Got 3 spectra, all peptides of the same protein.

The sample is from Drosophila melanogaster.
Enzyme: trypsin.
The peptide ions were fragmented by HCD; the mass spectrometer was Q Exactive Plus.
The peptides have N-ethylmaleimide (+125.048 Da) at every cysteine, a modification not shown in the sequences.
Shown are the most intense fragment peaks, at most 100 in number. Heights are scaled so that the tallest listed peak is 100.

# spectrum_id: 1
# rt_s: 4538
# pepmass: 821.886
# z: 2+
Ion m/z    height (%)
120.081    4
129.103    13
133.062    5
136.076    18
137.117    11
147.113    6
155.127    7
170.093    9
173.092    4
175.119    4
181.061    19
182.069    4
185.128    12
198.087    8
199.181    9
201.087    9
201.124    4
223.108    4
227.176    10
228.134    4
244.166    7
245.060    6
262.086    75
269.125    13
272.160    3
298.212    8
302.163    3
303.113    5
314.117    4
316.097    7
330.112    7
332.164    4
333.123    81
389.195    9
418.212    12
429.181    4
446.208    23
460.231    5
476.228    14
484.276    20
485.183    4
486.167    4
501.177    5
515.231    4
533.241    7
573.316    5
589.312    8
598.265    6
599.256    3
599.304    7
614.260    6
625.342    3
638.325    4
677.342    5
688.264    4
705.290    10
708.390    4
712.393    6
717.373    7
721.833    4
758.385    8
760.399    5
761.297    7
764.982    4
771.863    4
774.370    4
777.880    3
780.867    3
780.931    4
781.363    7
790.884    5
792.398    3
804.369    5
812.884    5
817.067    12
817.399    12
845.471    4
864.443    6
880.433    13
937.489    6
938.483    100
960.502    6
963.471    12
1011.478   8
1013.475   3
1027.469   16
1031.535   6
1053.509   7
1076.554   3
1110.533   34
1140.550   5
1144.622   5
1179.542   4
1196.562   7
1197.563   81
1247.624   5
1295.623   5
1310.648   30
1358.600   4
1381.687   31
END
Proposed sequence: NM[Oxidation]ALSGDPELDGEIR[Label:13C(6)15N(4)] (99%)
Marked peaks: y1 at 185.128; b2-CH4SO at 198.087; LS internal at 201.124; b2-NH3 at 245.060; b2 at 262.086; b3-CH4SO at 269.125; ALS internal at 272.160; y2 at 298.212; b3-NH3 at 316.097; M[Oxidation]AL internal at 332.164; b3 at 333.123; a4 at 418.212; b4-NH3 at 429.181; b4 at 446.208; y4 at 484.276; b5-H2O at 515.231; b5 at 533.241; y5 at 599.304; b7-NH3 at 688.264; b7 at 705.290; y6 at 712.393; parent-H2O++ at 812.884; y8 at 938.483; y9 at 1053.509; y10 at 1110.533; y11 at 1197.563; y12 at 1310.648; y13 at 1381.687

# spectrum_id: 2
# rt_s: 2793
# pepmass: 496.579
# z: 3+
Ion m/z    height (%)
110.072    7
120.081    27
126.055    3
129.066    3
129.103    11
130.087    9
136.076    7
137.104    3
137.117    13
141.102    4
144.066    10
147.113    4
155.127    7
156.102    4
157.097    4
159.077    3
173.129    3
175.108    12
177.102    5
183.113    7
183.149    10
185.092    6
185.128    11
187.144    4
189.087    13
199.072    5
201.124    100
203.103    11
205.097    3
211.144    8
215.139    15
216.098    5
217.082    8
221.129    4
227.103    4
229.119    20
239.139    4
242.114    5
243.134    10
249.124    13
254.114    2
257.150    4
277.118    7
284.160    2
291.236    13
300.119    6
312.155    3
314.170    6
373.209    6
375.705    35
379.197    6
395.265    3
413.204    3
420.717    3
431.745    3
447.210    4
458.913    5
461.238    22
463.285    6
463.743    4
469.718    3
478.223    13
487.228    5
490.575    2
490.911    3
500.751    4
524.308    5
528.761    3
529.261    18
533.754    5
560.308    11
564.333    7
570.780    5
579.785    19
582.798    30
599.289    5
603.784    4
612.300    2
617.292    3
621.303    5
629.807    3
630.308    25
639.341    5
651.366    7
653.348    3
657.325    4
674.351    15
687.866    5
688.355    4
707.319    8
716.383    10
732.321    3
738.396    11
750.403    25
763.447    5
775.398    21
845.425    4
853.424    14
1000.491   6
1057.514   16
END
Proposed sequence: DLTTGFDSSTGDK[Label:13C(6)15N(2)]K[Label:13C(6)15N(2)] (99%)
Marked peaks: imm(F) at 120.081; y1-H2O at 137.117; y1 at 155.127; a2 at 201.124; b2 at 229.119; y2 at 291.236; b3-H2O at 312.155; LTTG internal at 373.209; b4-H2O at 413.204; y4 at 463.285; parent-H2O+++ at 490.575; parent-H2O+++ M+1 at 490.911; y9++ at 500.751; y10++ at 529.261; y5 at 564.333; y11-H2O++ at 570.780; y11++ at 579.785; b6-H2O at 617.292; y12-H2O++ at 621.303; y12++ at 630.308; y6 at 651.366; b7-H2O at 732.321; y7 at 738.396; y8 at 853.424; y9 at 1000.491; y10 at 1057.514

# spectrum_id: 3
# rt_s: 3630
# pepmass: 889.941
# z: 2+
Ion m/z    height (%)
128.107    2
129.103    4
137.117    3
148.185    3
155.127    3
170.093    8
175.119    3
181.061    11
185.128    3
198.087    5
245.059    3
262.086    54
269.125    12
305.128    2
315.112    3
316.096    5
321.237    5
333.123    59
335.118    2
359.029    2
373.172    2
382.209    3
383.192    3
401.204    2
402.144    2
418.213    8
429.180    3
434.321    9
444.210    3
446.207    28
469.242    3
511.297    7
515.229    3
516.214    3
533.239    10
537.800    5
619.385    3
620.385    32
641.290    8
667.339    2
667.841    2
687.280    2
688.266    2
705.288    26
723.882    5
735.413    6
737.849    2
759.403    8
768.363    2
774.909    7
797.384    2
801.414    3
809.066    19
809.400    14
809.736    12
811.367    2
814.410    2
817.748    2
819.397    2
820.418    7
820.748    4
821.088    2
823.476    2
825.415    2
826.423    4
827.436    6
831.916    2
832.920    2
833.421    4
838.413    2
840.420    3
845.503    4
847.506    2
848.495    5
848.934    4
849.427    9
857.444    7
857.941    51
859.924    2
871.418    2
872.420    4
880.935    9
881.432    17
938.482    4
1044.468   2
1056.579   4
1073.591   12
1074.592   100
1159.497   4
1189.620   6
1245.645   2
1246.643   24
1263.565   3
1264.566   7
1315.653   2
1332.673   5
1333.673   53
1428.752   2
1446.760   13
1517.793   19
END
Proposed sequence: NM[Oxidation]ALSGDPELDGEIR[Label:13C(6)15N(4)]K[Label:13C(6)15N(2)] (99%)
Marked peaks: y1-H2O at 137.117; y1 at 155.127; AL internal at 185.128; b2-CH4SO at 198.087; b2-NH3 at 245.059; b2 at 262.086; b3-CH4SO at 269.125; a3 at 305.128; b3-H2O at 315.112; b3-NH3 at 316.096; y2 at 321.237; b3 at 333.123; LSGD internal at 373.172; b4-CH4SO at 382.209; a4 at 418.213; b4-NH3 at 429.180; y3 at 434.321; b4 at 446.207; b5-CH4SO at 469.242; b5-H2O at 515.229; b5-NH3 at 516.214; b5 at 533.239; y9++ at 537.800; y5 at 620.385; b7-CH4SO at 641.290; y12++ at 667.339; y12++ M+1 at 667.841; b7-H2O at 687.280; b7-NH3 at 688.266; b7 at 705.288; y13++ at 723.882; y6 at 735.413; y14++ at 759.403; y15++ at 832.920; y15++ M+1 at 833.421; y7 at 848.495; parent-CH4SO++ at 857.941; parent-H2O++ at 880.935; parent-NH3++ at 881.432; b10 at 1044.468; y9-H2O at 1056.579; y9 at 1074.592; b11 at 1159.497; y10 at 1189.620; y11 at 1246.643; y12-H2O at 1315.653; y12 at 1333.673; y13-H2O at 1428.752; y13 at 1446.760; y14 at 1517.793

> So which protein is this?
AT28824p (Pgm2a, Q86NU8).

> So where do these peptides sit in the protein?
NMALSGDPELDGEIR (33-47), NMALSGDPELDGEIRK (33-48), DLTTGFDSSTGDKK (550-563).

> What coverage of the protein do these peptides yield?
The covered part amounts to 30 of 642 residues (5%).